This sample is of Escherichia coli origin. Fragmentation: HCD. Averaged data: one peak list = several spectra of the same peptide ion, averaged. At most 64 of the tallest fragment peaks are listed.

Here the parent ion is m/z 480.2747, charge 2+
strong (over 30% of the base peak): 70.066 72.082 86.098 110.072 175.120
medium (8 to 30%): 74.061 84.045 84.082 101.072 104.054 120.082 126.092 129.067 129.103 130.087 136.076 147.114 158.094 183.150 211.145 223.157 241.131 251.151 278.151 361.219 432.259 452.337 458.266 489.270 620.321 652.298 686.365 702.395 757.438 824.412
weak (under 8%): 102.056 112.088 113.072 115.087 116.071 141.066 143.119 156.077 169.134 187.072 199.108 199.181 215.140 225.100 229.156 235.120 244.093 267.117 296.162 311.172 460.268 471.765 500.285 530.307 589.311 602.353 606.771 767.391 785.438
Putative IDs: {"TRIEWVR": "almost certain, 99%"}
Modified residues: none
Molecular formula: C43H70N14O11
Calculated mass: 958.5348 Da
Share of listed intensity explained: 35%
Taxon: Escherichia coli
Stretches of unproven order: T1-R2
Peaks accounted for: {"175.120": "y1", "460.268": "y3", "589.311": "y4", "702.395": "y5", "500.285": "b4", "686.365": "b5", "785.438": "b6", "158.094": "y1-17", "241.131": "b2-17", "74.061": "a1", "757.438": "a6", "471.765": "prec-17^2", "72.082": "immonium V", "84.045": "immonium E-18", "86.098": "immonium L/I", "102.056": "immonium E", "112.088": "immonium R-17"}